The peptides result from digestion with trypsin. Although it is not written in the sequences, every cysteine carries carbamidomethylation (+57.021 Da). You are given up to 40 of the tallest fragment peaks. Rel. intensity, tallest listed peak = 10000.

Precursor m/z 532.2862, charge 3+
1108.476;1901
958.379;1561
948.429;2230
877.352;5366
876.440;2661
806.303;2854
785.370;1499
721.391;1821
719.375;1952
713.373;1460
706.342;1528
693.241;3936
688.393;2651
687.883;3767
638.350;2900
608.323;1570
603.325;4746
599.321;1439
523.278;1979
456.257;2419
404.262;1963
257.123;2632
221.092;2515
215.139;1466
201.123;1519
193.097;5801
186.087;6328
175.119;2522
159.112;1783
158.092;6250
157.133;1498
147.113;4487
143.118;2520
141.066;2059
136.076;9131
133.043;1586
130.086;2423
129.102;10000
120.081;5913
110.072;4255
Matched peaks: y1 +K (147.113) | y3 +TR (404.262) | y6 +AED (719.375) | y11 2+ (638.350) | y12 2+ +V (687.883) | b2 +GY (221.092) | y1-H2O (129.102) | y1-NH3 (130.086) | a2 (193.097) | Y immonium (136.076)
Possible sequences:
* GYVDTVIKAEDTRK (90%)
Molecular formula: C69H115N19O24
Calculated monoisotopic mass: 1593.8362 Da
Precursor mass error: +0.3 ppm
Intensity explained: 35%
Bond coverage: 5 of 13
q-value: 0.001